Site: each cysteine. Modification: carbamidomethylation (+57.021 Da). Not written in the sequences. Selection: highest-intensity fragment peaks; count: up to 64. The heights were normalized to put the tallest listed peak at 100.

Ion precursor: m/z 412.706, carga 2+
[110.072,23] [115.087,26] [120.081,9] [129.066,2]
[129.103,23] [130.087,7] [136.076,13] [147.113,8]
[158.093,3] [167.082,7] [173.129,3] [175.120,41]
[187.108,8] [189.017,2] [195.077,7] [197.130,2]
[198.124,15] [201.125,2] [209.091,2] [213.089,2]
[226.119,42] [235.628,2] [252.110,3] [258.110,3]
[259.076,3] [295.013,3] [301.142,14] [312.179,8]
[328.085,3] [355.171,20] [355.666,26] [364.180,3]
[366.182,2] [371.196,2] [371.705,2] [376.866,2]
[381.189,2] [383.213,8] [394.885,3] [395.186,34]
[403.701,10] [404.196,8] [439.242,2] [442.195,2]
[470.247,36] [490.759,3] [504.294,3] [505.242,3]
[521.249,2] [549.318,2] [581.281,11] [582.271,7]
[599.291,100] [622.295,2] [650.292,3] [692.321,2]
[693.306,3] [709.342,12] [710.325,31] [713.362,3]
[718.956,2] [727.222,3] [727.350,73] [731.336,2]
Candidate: PQESAHR [firm]
Modifications: none
Chemical formula: C33H53N13O12
Calculated mass: 823.3937 Da
Bond coverage: 6 of 6
Protein match: Septin-9 (SEPTIN9, Q9UHD8)
Residues: 157-163
Protein's organism: Homo sapiens
Observed mass: 823.397 Da
Order not fixed by the main ion series: none
Assignments: 175.120 = y1; 312.179 = y2; 383.213 = y3; 470.247 = y4; 235.628 = y4^2+; 599.291 = y5; 727.350 = y6; 364.180 = y6^2+; 226.119 = b2; 442.195 = b4; 650.292 = b6; 158.093 = y1-NH3; 581.281 = y5-H2O; 709.342 = y6-H2O; 710.325 = y6-NH3; 355.171 = y6-H2O^2+; 355.666 = y6-NH3^2+; 209.091 = b2-NH3; 198.124 = a2; 622.295 = a6; 403.701 = parent-H2O^2+; 404.196 = parent-NH3^2+; 258.110 = internal QE; 110.072 = H immonium

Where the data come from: This one is from Homo sapiens. The protease used was trypsin. The data were collected using HCD fragmentation.